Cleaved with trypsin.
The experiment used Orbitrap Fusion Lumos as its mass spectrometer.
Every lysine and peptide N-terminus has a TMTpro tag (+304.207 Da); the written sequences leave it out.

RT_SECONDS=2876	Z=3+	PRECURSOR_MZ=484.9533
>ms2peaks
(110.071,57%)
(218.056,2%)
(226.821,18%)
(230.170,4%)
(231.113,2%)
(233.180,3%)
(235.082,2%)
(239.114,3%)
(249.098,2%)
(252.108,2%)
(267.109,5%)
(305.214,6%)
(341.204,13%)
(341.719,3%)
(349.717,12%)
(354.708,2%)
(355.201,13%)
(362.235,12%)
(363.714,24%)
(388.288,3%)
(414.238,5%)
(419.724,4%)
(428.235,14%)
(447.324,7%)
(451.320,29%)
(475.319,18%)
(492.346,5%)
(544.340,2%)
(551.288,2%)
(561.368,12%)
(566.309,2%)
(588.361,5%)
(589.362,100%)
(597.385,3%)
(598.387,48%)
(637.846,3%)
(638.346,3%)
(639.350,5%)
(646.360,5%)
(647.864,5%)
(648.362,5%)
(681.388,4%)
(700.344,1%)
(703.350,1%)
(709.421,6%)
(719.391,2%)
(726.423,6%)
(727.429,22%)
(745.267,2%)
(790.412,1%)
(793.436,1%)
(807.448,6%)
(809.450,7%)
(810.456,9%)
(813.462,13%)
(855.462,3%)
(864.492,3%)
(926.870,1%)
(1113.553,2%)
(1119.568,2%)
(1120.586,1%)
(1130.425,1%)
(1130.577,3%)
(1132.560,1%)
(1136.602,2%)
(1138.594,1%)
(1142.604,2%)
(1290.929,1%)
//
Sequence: GLNHEFK
Estimated probability: 0.99
Mods: only the fixed ones | Chemical formula: C54[13C]14H107N13[15N]4O17 | Monoisotopic mass: 1451.8382 Da | Mass error: -0.1 ppm | Explained intensity: 69% | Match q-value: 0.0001 | Measured neutral mass: 1451.838 Da | Order not shown by the fragments: none
Fragment assignments:
ion	m/z
immonium H	110.071
int HE-CO	239.114
int HE-H2O	249.098
int NH	252.108
int HE	267.109
tag ion	305.214
b4-H2O++	354.708
b4-NH3++	355.201
b1	362.235
b4++	363.714
b5-NH3++	419.724
b5++	428.235
a2	447.324
y1	451.320
b2	475.319
a3	561.368
b3	589.362
y2	598.387
y3-H2O	709.421
b4	726.423
y3	727.429
b5	855.462
y4	864.492